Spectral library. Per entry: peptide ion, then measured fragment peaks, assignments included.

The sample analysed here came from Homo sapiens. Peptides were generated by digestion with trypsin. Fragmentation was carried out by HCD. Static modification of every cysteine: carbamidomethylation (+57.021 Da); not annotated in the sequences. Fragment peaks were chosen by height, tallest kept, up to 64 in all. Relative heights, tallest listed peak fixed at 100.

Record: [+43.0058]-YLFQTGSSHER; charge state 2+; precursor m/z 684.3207
m=120.08 i=32 (imm(F))
m=129.10 i=56
m=130.09 i=10
m=136.08 i=27 (imm(Y))
m=147.11 i=17
m=166.06 i=9
m=169.10 i=6
m=175.12 i=42 (y_1)
m=179.08 i=55 (a_1)
m=185.09 i=5
m=185.16 i=5
m=187.14 i=8
m=197.13 i=5
m=199.11 i=6
m=199.18 i=10
m=207.08 i=72 (b_1)
m=215.14 i=8
m=226.12 i=6
m=227.10 i=6
m=233.16 i=9 (int LF-CO)
m=234.14 i=5
m=240.13 i=11
m=243.13 i=7
m=244.17 i=6
m=249.16 i=18
m=261.16 i=5 (int LF)
m=268.13 i=7
m=276.13 i=15 (int FQ)
m=277.16 i=16
m=292.16 i=6 (a_2)
m=301.19 i=5
m=320.16 i=43 (b_2)
m=371.23 i=6
m=393.25 i=5
m=421.24 i=6
m=442.20 i=14 (y_8-H2O++)
m=442.69 i=15 (y_8-NH3++)
m=507.22 i=10
m=524.74 i=9 (y_9++)
m=615.29 i=7 (y_5)
m=651.34 i=8
m=652.35 i=5
m=666.36 i=5
m=672.31 i=50 (y_6)
m=733.39 i=6
m=746.45 i=5
m=756.33 i=9 (y_7-NH3)
m=773.35 i=100 (y_7)
m=839.36 i=11
m=846.47 i=8
m=883.40 i=10 (y_8-H2O)
m=884.39 i=16 (y_8-NH3)
m=901.41 i=72 (y_8)
m=946.55 i=6
m=966.39 i=6
m=967.40 i=9
m=995.53 i=6
m=1013.44 i=5
m=1031.45 i=5 (y_9-NH3)
m=1048.48 i=81 (y_9)
m=1081.48 i=7
m=1089.54 i=6
m=1107.62 i=6
m=1161.56 i=10 (y_10)
Chance of being right: 0.99

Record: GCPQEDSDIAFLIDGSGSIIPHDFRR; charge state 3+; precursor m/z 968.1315
m=120.08 i=30 (imm(F))
m=129.10 i=40
m=136.08 i=25
m=147.11 i=13
m=173.06 i=20 (int DG)
m=175.12 i=23 (y_1)
m=190.06 i=17 (a_2)
m=198.12 i=14 (int PQ-CO)
m=201.03 i=23
m=218.06 i=33 (b_2)
m=226.12 i=84 (int PQ)
m=240.13 i=11 (int GSI-H2O)
m=257.16 i=12
m=258.15 i=18 (int GSI)
m=275.17 i=14
m=305.12 i=10
m=355.16 i=21 (int PQE)
m=414.22 i=15 (y_6++)
m=470.19 i=19 (int PQED)
m=478.29 i=47 (y_3)
m=566.29 i=15
m=671.36 i=82 (y_12++)
m=672.25 i=20 (int PQEDSD)
m=694.30 i=9
m=728.87 i=13 (y_13++)
m=757.35 i=11
m=785.41 i=24 (y_14++)
m=800.40 i=10
m=810.40 i=15 (y_6-NH3)
m=827.43 i=20 (y_6)
m=841.95 i=14 (y_15++)
m=884.10 i=14
m=890.10 i=20
m=895.78 i=24 (y_24+++)
m=896.11 i=48 (y_24+++ M+1)
m=913.48 i=12
m=915.48 i=27 (y_16++)
m=951.00 i=68 (y_17++)
m=953.81 i=13
m=959.49 i=10
m=1007.55 i=37 (y_18++)
m=1028.50 i=13
m=1065.06 i=15 (y_19++)
m=1065.56 i=27 (y_19++ M+1)
m=1108.58 i=45 (y_20++)
m=1143.53 i=23
m=1144.54 i=29
m=1166.09 i=65 (y_21++)
m=1169.58 i=9
m=1221.62 i=16 (y_22-H2O++)
m=1226.58 i=11
m=1230.61 i=100 (y_22++)
m=1271.63 i=25
m=1277.13 i=11
m=1285.64 i=12 (y_23-H2O++)
m=1286.14 i=33 (y_23-NH3++)
m=1294.63 i=41 (y_23++)
m=1324.68 i=10 (y_12-NH3)
m=1328.65 i=11
m=1334.17 i=11 (y_24-H2O++)
m=1341.70 i=34 (y_12)
m=1343.16 i=99 (y_24++)
m=1370.69 i=9
m=1528.77 i=11
Chance of being right: 0.99